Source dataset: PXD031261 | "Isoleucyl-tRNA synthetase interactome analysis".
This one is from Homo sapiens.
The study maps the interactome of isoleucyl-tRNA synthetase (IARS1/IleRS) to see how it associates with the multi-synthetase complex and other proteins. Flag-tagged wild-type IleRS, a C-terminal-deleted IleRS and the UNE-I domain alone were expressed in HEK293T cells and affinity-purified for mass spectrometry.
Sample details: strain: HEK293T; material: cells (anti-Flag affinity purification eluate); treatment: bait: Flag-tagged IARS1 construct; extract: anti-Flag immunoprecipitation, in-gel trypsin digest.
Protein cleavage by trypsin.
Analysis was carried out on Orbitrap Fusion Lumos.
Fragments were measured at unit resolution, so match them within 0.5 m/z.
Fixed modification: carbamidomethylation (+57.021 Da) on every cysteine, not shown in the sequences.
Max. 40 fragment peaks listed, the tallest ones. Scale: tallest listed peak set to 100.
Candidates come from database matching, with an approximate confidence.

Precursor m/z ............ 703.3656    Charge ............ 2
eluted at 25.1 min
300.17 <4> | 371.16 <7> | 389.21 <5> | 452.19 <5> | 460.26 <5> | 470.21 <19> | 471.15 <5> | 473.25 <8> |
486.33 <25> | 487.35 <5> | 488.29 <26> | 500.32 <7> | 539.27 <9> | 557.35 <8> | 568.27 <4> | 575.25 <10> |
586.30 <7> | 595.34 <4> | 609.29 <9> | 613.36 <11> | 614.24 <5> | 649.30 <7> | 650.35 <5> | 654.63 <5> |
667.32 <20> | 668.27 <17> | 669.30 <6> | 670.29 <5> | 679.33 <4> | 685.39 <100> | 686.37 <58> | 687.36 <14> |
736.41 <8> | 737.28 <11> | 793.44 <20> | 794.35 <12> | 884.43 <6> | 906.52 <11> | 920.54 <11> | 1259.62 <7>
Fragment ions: y3 (389.21), y5 (649.30), y7 (906.52), y3-H2O (371.16)
Suggested sequence: EELKEKMEEIK
Assignment confidence: probable
Modifications: none
Elemental formula: C60H104N14O22S
Calculated mass: 1404.7170 Da
Precursor mass error: -0.3 ppm
Bonds covered: 3 of 10
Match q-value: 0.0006
Neutral mass: 1404.717 Da